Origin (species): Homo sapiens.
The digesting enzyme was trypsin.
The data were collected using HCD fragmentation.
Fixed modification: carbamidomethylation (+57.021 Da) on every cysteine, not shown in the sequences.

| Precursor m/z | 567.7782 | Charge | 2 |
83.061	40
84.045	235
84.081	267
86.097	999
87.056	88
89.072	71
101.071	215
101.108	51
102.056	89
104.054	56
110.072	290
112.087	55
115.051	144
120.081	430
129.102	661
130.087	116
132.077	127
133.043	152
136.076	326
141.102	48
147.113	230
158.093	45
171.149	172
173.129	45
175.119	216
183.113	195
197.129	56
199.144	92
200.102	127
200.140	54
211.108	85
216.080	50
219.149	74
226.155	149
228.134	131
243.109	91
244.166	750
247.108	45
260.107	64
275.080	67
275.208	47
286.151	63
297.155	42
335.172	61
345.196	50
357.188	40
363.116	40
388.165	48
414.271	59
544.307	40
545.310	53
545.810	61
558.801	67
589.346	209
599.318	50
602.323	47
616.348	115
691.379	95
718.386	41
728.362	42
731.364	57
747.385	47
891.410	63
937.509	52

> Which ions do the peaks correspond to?
86.097  immonium L/I
244.166  y2
129.102  y1-H2O
84.081  immonium K-NH3
147.113  y1
133.043  immonium C(cam)
226.155  y2-H2O
228.134  b2
130.087  y1-NH3
616.348  y6
87.056  immonium N
211.108  b2-NH3
260.107  int. AMG
414.271  y4
104.054  immonium M
200.140  a2
545.310  y5
101.108  immonium K
599.318  y6-NH3
388.165  b3
747.385  y7
363.116  int. CMA

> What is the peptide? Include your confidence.
LNCMAMGIPK (high, 99%)

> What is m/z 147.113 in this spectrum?
mz=147.113; ion=y1; description=the last residue (K), charge 1+

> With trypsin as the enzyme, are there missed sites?
Zero.

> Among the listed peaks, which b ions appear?
b2 and b3.

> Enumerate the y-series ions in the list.
y1, y2, y4, y5, y6 and y7.